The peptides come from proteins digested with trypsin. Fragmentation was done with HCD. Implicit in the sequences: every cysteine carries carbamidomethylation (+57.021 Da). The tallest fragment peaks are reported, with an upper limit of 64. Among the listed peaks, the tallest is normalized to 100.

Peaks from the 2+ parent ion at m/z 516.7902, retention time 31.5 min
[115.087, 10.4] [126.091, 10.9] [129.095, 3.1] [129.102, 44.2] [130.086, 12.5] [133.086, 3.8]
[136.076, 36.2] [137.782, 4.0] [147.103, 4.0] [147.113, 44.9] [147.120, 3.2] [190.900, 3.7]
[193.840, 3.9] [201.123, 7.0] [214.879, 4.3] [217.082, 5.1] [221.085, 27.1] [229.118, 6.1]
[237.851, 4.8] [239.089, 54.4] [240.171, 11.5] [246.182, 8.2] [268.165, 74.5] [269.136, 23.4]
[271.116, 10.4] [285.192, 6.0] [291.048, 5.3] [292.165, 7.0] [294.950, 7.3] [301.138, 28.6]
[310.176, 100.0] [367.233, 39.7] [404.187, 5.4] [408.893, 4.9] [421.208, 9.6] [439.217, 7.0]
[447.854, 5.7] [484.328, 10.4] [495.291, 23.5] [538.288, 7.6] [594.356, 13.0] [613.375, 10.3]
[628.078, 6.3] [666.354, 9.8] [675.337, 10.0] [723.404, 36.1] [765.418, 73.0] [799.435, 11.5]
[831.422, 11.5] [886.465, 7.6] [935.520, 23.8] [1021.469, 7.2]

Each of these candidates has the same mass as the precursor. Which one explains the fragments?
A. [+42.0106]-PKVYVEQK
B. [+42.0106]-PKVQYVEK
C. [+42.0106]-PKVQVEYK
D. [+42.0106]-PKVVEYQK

Candidate C.

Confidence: 0.99
Explained peaks:
147.11 → y1
310.18 → y2
439.22 → y3
538.29 → y4
765.42 → y6
268.17 → b2
367.23 → b3
495.29 → b4
594.36 → b5
723.40 → b6
886.47 → b7
129.10 → y1-H2O
130.09 → y1-NH3
292.17 → y2-H2O
421.21 → y3-H2O
240.17 → a2
201.12 → internal VE-CO
229.12 → internal VE
136.08 → Y immonium